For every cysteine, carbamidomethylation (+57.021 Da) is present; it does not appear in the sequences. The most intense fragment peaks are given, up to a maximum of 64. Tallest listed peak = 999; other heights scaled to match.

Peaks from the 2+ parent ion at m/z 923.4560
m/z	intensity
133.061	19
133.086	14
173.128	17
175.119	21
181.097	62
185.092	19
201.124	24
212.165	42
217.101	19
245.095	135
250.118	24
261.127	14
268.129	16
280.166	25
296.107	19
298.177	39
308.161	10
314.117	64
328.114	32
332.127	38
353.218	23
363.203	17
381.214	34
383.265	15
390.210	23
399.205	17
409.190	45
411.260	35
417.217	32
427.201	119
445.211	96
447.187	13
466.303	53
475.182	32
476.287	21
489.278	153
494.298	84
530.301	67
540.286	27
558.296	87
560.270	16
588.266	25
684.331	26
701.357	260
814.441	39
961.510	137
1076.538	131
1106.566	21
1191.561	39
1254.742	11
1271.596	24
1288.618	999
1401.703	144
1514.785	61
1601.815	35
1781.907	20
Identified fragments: internal SL-CO = 173.128, y1 = 175.119, b2-CH4SO = 181.097, internal PS = 185.092, internal SL = 201.124, a2 = 217.101, b2 = 245.095, b3-CH4SO = 268.129, internal PSL-H2O = 280.166, internal PSL = 298.177, b3-H2O = 314.117, internal PDD = 328.114, b3 = 332.127, b4-CH4SO = 381.214, y3 = 390.210, internal PSLL = 411.260, a4 = 417.217, b4-H2O = 427.201, b4 = 445.211, internal PDDF = 475.182, y4 = 489.278, b5-CH4SO = 494.298, a5 = 530.301, b5-H2O = 540.286, b5 = 558.296, internal PDDFI = 588.266, y6-NH3 = 684.331, y6 = 701.357, y7 = 814.441, y8 = 961.510, y9 = 1076.538, y10 = 1191.561, y11-NH3 = 1271.596, y11 = 1288.618, y12 = 1401.703, y13 = 1514.785, y14 = 1601.815
Ranking:
  M[Oxidation]PSLLPDDFIPDVNTR | confident, 99%
Molecular formula: C81H128N20O27S
Matched intensity: 89%
Bonds covered: 12 of 15
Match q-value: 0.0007
Observed mass: 1844.897 Da

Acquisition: The digestion used trypsin. For these measurements the instrument was Q Exactive. Fragment peaks have been charge-reduced to 1+ wherever their charge could be determined.